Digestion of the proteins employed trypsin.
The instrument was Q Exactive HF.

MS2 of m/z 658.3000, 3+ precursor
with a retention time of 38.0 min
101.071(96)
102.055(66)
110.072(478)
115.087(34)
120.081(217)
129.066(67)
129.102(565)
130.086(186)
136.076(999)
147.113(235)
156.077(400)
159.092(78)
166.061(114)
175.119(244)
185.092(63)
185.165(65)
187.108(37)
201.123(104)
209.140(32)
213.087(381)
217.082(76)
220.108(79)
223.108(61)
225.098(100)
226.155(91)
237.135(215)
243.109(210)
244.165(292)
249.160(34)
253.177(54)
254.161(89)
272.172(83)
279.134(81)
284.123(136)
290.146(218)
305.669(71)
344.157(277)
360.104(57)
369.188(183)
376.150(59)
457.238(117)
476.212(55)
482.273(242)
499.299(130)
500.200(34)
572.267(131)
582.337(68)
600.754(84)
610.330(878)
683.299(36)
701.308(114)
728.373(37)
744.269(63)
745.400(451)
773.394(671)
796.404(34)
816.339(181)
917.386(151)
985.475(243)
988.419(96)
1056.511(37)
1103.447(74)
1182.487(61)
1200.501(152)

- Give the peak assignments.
  y1 = 156.077; y2 = 243.109; y3 = 344.157; y4 = 457.238; y5 = 572.267; y6 = 701.308; y7 = 816.339; y8 = 917.386; y9 = 988.419; y10 = 1103.447; y11 = 1200.501; y11^2 = 600.754; b2 = 254.161; b3 = 369.188; b4 = 482.273; b5 = 610.330; b5^2 = 305.669; b6 = 773.394; b8 = 985.475; b9 = 1056.511; y2-H2O = 225.098; y6-H2O = 683.299; y11-H2O = 1182.487; b2-NH3 = 237.135; a5 = 582.337; a6 = 745.400; internal PD-CO = 185.092; internal PD = 213.087; internal TD = 217.082; internal PDA = 284.123; internal DED = 360.104; internal YPD = 376.150; internal PDATD = 500.200; imm(Q) = 101.071; imm(E) = 102.055; imm(H) = 110.072; imm(Y) = 136.076

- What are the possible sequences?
  RPDIQYPDATDEDITSH, probability 0.99

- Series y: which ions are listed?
  y1, y2, y3, y4, y5, y6, y7, y8, y9, y10 and y11.

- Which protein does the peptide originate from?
  Osteopontin (SPP1, P10451), residues 176 to 192.